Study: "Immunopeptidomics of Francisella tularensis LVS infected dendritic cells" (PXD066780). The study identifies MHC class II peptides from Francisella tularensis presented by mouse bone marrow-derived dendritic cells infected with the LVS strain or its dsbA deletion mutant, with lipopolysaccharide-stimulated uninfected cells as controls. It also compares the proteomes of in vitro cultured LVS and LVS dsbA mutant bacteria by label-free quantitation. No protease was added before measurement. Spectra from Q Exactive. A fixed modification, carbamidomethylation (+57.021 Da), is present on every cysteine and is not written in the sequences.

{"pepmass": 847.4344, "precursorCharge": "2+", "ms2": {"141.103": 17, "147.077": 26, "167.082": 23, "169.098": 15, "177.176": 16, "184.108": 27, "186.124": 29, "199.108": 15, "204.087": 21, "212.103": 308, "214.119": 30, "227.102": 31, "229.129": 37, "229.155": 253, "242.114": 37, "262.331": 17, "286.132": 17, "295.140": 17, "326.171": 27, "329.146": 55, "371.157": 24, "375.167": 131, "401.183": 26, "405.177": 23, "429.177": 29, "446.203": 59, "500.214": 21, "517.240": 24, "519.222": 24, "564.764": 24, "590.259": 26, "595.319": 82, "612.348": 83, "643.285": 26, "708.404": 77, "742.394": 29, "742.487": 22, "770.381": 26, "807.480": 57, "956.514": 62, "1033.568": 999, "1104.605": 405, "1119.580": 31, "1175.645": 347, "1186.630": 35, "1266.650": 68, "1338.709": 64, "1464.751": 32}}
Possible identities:
1. GSPNYAAPEVISGRLY, 0.99
Mods: none | Molecular formula: C76H116N20O24 | Calculated mass: 1692.8471 Da | Intensity explained: 73% | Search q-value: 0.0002 | Measured neutral mass: 1692.854 Da | Residues whose order the peaks leave open: G1-P3, P8-E9, S12-Y16
Fragment assignments: 141.103 is int. AP-CO, 169.098 is int. AP, 184.108 is int. PN-CO, 199.108 is int. PE-CO, 212.103 is int. PN, 214.119 is a3, 227.102 is int. PE, 242.114 is b3, 326.171 is int. PEV, 375.167 is int. PNY, 446.203 is int. PNYA, 517.240 is int. PNYAA, 519.222 is b5, 590.259 is b6, 595.319 is y5, 643.285 is b7-H2O, 708.404 is y6, 807.480 is y7, 1033.568 is y9, 1104.605 is y10, 1175.645 is y11, 1338.709 is y12